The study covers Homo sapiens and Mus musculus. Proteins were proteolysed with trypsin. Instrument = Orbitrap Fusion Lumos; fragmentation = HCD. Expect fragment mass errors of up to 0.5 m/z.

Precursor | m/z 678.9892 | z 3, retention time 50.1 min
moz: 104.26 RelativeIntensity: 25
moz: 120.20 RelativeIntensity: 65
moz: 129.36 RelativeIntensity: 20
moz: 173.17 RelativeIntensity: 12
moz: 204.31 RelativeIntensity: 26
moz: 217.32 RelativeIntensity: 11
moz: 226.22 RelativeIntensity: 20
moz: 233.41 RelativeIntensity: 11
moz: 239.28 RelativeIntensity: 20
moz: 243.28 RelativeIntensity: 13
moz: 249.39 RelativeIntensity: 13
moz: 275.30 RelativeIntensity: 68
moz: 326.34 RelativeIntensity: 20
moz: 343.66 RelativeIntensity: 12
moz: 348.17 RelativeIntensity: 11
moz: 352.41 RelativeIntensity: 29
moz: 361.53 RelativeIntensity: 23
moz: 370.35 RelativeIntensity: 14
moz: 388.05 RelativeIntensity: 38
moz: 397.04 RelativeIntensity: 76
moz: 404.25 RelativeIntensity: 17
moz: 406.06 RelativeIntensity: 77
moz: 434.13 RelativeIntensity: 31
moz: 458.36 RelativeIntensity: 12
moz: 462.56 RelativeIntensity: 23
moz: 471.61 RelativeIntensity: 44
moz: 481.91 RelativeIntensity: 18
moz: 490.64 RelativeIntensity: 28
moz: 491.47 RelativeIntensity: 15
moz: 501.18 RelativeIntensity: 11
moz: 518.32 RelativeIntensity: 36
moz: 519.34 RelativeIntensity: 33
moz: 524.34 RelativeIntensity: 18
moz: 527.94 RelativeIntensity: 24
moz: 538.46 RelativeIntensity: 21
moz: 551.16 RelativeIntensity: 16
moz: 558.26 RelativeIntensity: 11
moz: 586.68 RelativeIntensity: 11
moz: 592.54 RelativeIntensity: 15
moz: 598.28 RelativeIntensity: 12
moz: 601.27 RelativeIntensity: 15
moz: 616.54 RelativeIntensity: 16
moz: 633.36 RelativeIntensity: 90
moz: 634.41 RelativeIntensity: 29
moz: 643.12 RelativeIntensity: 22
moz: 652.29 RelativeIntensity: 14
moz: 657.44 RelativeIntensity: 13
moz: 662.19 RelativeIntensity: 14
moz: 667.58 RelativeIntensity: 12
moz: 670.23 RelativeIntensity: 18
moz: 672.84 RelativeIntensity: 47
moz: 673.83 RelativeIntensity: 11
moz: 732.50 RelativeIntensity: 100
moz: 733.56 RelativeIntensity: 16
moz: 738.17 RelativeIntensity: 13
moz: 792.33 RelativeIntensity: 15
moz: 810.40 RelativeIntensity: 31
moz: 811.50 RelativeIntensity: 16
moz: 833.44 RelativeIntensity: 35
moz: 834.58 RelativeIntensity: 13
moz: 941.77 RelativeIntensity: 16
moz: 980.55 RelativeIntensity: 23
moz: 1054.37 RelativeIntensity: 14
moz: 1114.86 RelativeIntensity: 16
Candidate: THSPQTSAMLFTVDNEAGK isolated at M+1
Reliability: good, 90%
Theoretical neutral mass: 2032.9524 Da; From protein: Alanine--tRNA ligase, cytoplasmic (Aars1, Q8BGQ7); Position in protein: 880-898; Order not fixed by the main ion series: T1-H2, P4-S7, G18-K19
Labelled peaks:
moz: 104.26 RelativeIntensity: 25 ion: imm M
moz: 120.20 RelativeIntensity: 65 ion: imm F
moz: 129.36 RelativeIntensity: 20 ion: ?
moz: 173.17 RelativeIntensity: 12 ion: ?
moz: 204.31 RelativeIntensity: 26 ion: y(2)
moz: 217.32 RelativeIntensity: 11 ion: ?
moz: 226.22 RelativeIntensity: 20 ion: ?
moz: 233.41 RelativeIntensity: 11 ion: ?
moz: 239.28 RelativeIntensity: 20 ion: b(2)
moz: 243.28 RelativeIntensity: 13 ion: ?
moz: 249.39 RelativeIntensity: 13 ion: ?
moz: 275.30 RelativeIntensity: 68 ion: y(3)
moz: 326.34 RelativeIntensity: 20 ion: b(3)
moz: 343.66 RelativeIntensity: 12 ion: ?
moz: 348.17 RelativeIntensity: 11 ion: ?
moz: 352.41 RelativeIntensity: 29 ion: ?
moz: 361.53 RelativeIntensity: 23 ion: ?
moz: 370.35 RelativeIntensity: 14 ion: b(7)++
moz: 388.05 RelativeIntensity: 38 ion: ?
moz: 397.04 RelativeIntensity: 76 ion: ?
moz: 404.25 RelativeIntensity: 17 ion: y(4)
moz: 406.06 RelativeIntensity: 77 ion: b(8)++
moz: 434.13 RelativeIntensity: 31 ion: ?
moz: 458.36 RelativeIntensity: 12 ion: ?
moz: 462.56 RelativeIntensity: 23 ion: ?
moz: 471.61 RelativeIntensity: 44 ion: b(9)++
moz: 481.91 RelativeIntensity: 18 ion: ?
moz: 490.64 RelativeIntensity: 28 ion: ?
moz: 491.47 RelativeIntensity: 15 ion: ?
moz: 501.18 RelativeIntensity: 11 ion: ?
moz: 518.32 RelativeIntensity: 36 ion: y(5)
moz: 519.34 RelativeIntensity: 33 ion: ?
moz: 524.34 RelativeIntensity: 18 ion: ?
moz: 527.94 RelativeIntensity: 24 ion: b(10)++
moz: 538.46 RelativeIntensity: 21 ion: ?
moz: 551.16 RelativeIntensity: 16 ion: ?
moz: 558.26 RelativeIntensity: 11 ion: ?
moz: 586.68 RelativeIntensity: 11 ion: ?
moz: 592.54 RelativeIntensity: 15 ion: b(11)-H2O++
moz: 598.28 RelativeIntensity: 12 ion: ?
moz: 601.27 RelativeIntensity: 15 ion: b(11)++
moz: 616.54 RelativeIntensity: 16 ion: ?
moz: 633.36 RelativeIntensity: 90 ion: y(6)
moz: 634.41 RelativeIntensity: 29 ion: ?
moz: 643.12 RelativeIntensity: 22 ion: b(12)-H2O++
moz: 652.29 RelativeIntensity: 14 ion: b(6) or b(12)++
moz: 657.44 RelativeIntensity: 13 ion: ?
moz: 662.19 RelativeIntensity: 14 ion: ?
moz: 667.58 RelativeIntensity: 12 ion: ?
moz: 670.23 RelativeIntensity: 18 ion: ?
moz: 672.84 RelativeIntensity: 47 ion: parent-H2O+++
moz: 673.83 RelativeIntensity: 11 ion: ?
moz: 732.50 RelativeIntensity: 100 ion: y(7)
moz: 733.56 RelativeIntensity: 16 ion: y(7) iso1
moz: 738.17 RelativeIntensity: 13 ion: ?
moz: 792.33 RelativeIntensity: 15 ion: ?
moz: 810.40 RelativeIntensity: 31 ion: b(8)
moz: 811.50 RelativeIntensity: 16 ion: b(8) iso1
moz: 833.44 RelativeIntensity: 35 ion: y(8)
moz: 834.58 RelativeIntensity: 13 ion: y(8) iso1
moz: 941.77 RelativeIntensity: 16 ion: ?
moz: 980.55 RelativeIntensity: 23 ion: y(9)
moz: 1054.37 RelativeIntensity: 14 ion: ?
moz: 1114.86 RelativeIntensity: 16 ion: ?